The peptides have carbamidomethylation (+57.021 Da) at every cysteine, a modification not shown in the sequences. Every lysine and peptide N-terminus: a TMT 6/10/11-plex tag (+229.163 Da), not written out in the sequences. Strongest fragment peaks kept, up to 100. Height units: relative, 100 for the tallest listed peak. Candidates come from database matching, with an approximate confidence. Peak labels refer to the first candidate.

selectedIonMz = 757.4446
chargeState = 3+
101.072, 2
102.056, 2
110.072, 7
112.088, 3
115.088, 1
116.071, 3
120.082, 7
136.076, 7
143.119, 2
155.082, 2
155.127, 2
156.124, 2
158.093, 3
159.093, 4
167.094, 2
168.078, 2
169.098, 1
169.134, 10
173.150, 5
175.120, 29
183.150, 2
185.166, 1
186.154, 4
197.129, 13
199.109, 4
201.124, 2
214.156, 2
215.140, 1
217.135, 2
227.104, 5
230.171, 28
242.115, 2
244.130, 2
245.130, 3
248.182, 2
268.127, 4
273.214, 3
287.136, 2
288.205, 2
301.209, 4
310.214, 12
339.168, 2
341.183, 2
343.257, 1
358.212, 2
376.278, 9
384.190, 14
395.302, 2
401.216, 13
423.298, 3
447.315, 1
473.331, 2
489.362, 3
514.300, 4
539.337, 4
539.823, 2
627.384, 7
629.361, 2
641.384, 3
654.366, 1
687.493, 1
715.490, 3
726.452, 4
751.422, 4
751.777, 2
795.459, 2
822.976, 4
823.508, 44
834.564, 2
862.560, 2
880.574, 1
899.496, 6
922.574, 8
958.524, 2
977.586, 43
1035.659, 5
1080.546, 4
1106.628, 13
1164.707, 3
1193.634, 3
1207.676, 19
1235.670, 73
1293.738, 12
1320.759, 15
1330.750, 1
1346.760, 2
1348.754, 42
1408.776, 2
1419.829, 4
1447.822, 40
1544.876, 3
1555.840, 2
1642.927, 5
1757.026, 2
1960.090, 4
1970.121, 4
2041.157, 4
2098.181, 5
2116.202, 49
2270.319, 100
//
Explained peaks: 175.120 [y1+ +R] | 401.216 [y3+ +PQ(deam)] | 514.300 [y4+ +I] | 627.384 [y5+ +L] | 726.452 [y6+ +V] | 823.508 [y7+ +P] | 922.574 [y8+ +V] | 1035.659 [y9+ +I] | 1164.707 [y10+ +E] | 1293.738 [y11+ +E] | 1408.776 [y12+ +D] | 1555.840 [y13+ +F] | 1970.121 [y15+ +GK] | 301.209 [b1+ +A] | 715.490 [b3+ +GK] | 862.560 [b4+ +F] | 977.586 [b5+ +D] | 1106.628 [b6+ +E] | 1235.670 [b7+ +E] | 1348.754 [b8+ +I] | 1447.822 [b9+ +V] | 1544.876 [b10+ +P] | 1757.026 [b12+ +VL] | 158.093 [y1-NH3+] | 287.136 [y2-NH3+] | 384.190 [y3-NH3+] | 1330.750 [b8-H2O+] | 273.214 [a1+] | 687.493 [a3+] | 834.564 [a4+] | 1207.676 [a7+] | 1320.759 [a8+] | 1419.829 [a9+] | 751.777 [prec-NH3+++] | 2270.319 [prec+] | 169.134 [int. VP-CO] | 197.129 [int. VP] | 199.109 [int. PQ(deam)-CO] | 227.104 [int. PQ(deam)] | 310.214 [int. IVP] | 423.298 [int. PVLI] | 102.056 [imm. E] | 112.088 [imm. R-NH3] | 120.082 [imm. F] | 230.171 [whole tag]
Sequence: AGKFDEEIVPVLIPQ(deam)R [firm, 99%]
PTMs: deamidation on Q15; Calculated mass: 2269.3088 Da; Precursor mass error: +1.4 ppm; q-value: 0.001; Neutral mass: 2269.312 Da

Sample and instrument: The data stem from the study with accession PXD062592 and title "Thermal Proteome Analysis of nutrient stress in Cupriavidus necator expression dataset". Biological source: Cupriavidus necator H16. The sample: strain: H16; material: cells. Proteins were cut into peptides with trypsin. Analysis was carried out on Q Exactive. The software merged each recognised isotope cluster into one peak at charge 1.